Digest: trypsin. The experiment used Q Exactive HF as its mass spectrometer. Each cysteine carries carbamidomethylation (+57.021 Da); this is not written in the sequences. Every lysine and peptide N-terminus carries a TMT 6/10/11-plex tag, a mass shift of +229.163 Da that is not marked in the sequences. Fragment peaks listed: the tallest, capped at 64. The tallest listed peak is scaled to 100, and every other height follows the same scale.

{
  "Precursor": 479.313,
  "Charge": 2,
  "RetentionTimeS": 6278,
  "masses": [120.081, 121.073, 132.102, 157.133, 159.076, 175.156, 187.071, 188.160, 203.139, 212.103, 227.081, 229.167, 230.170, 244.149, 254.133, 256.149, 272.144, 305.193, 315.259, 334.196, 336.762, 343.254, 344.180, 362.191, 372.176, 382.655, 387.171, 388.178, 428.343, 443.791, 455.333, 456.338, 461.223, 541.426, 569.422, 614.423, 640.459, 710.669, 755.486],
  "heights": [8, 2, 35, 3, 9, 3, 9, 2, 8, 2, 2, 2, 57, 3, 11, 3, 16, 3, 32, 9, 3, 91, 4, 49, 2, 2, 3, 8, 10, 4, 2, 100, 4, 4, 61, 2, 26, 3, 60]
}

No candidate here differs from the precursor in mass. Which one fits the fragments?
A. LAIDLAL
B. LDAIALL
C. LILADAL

C

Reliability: confident
Peak identities: y1 132.102; int. AD-CO 159.076; int. AD 187.071; y2 203.139; tag ion 230.170; a1 315.259; b1 343.254; a2 428.343; b2 456.338; a3 541.426; b3 569.422; b4 640.459; b5 755.486